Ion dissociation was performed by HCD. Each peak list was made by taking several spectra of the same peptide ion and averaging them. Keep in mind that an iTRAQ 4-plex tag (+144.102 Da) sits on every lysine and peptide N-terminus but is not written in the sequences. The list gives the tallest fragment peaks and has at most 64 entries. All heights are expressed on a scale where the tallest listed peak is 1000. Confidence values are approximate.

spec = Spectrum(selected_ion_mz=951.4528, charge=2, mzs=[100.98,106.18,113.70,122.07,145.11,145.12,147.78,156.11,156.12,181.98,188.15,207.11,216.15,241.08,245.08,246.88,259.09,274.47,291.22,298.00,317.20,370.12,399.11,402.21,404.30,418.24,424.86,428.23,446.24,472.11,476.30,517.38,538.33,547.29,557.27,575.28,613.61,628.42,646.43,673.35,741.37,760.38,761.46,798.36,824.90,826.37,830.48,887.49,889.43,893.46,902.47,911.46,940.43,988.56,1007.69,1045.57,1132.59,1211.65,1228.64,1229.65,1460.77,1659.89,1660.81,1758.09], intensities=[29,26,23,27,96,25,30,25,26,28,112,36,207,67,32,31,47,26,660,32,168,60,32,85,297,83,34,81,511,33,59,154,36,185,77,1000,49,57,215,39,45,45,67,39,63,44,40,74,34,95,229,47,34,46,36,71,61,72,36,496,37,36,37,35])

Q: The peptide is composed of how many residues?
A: 15 residues long.

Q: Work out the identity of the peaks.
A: 291.22 = y1 | 404.30 = y2 | 517.38 = y3 | 646.43 = y4 | 761.46 = y5 | 216.15 = b1 | 317.20 = b2 | 446.24 = b3 | 575.28 = b4 | 628.42 = y4-H2O | 887.49 = y7-H3PO4 | 1045.57 = y9-H3PO4 | 1132.59 = y10-H3PO4 | 1229.65 = y11-H3PO4 | 428.23 = b3-H2O | 557.27 = b4-H2O | 188.15 = a1 | 418.24 = a3 | 547.29 = a4 | 902.47 = precursor-H3PO4(2+) | 241.08 = internal EE-H2O | 245.08 = internal DE | 259.09 = internal EE | 145.11 = intact tag

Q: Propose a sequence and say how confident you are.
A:
1. ATEEPSGTGS(+79.97)DELIK (95%)

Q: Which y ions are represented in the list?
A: y1, y2, y3, y4 and y5.